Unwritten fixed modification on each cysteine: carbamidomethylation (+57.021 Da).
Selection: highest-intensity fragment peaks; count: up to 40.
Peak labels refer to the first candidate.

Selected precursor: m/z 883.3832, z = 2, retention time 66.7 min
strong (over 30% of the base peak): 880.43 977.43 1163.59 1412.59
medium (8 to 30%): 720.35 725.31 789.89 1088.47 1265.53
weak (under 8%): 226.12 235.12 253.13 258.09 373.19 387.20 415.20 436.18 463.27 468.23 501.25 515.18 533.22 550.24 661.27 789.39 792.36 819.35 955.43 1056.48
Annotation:
- y2 +PH, 253.13
- y4 +PL, 463.27
- y6 +PC, 720.35
- y8 +PC, 977.43
- y10 +CQ, 1265.53
- y11 +F, 1412.59
- y13++ +PQ, 819.35
- b3 +GAP, 226.12
- b5 +QF, 501.25
- b6 +C, 661.27
- y2-H2O, 235.12
- y9-NH3, 1088.47
- int(PC), 258.09
- int(PQF), 373.19
- int(PCPL), 468.23
- int(PCPC), 515.18
- int(PQFC), 533.22
- int(PCPCPL), 725.31
Candidates, best first:
1) GAPQFCQPCPCPLPH: 99%
Mods: only the fixed ones
Chemical formula: C76H112N22O21S3
Calculated monoisotopic mass: 1764.7535 Da
Bond coverage: 9 of 14
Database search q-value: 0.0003
Protein: Laminin subunit alpha-4 (LAMA4, Q16363)
Residues: 124-138
Taxon: Homo sapiens
Termini: one end was not made by the enzyme
Residues whose order the peaks leave open: G1-A2, P8-C9, P10-C11, P12-L13, P14-H15

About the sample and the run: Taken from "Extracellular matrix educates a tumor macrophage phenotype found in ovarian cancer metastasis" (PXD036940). Biological source: Homo sapiens. Decellularized tissue sections; ECM enriched, solubilized in 8 M urea, reduced, alkylated, Lys-C and trypsin digested; label-free nanoUPLC-MS/MS (Orbitrap), Mascot search. Recorded for this sample: clinical group: ovarian cancer metastasis; extract: ECM enrichment, urea solubilization, trypsin digest. Protease used: trypsin. Instrument of acquisition: Q Exactive.